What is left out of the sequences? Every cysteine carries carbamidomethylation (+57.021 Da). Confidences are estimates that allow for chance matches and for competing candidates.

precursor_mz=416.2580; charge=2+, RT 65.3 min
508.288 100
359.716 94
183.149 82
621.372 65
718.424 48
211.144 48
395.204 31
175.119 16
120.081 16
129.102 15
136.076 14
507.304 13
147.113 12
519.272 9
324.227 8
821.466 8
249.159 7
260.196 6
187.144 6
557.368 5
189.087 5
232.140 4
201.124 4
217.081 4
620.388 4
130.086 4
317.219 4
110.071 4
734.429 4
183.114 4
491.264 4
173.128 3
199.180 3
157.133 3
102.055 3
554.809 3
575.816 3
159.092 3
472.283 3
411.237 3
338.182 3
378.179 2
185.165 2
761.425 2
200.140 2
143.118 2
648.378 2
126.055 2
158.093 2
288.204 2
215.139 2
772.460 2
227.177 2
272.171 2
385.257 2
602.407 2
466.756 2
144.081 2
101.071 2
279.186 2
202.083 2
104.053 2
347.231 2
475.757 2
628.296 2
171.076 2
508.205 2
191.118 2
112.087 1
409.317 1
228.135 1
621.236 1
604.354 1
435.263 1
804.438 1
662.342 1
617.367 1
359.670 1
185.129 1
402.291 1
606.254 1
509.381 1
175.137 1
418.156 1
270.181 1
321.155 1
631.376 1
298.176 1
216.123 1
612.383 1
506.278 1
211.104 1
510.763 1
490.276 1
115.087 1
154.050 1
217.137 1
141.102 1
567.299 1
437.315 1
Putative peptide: LPILGYR (70%); else IPIIGYR (25%)
Mass alone cannot separate the I and L versions.
Marked peaks under the best match: imm. R-NH3 = 112.09, imm. Y = 136.08, y1-NH3 = 158.09, y1 = 175.12, a2 = 183.15, internal IL-CO = 199.18, b2 = 211.14, internal IL = 227.18, y2-NH3 = 321.16, b3 = 324.23, y2 = 338.18, y6(2+) = 359.72, y3-NH3 = 378.18, y3 = 395.20, a4 = 409.32, b4 = 437.32, y4-H2O = 490.28, y4-NH3 = 491.26, y4 = 508.29, y5 = 621.37, y6 = 718.42

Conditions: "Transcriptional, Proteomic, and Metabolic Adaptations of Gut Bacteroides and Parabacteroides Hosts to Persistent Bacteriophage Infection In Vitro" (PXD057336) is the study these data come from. Peptides were produced with trypsin as the protease. Fragmentation was carried out by HCD, with Orbitrap Exploris 480 as the instrument.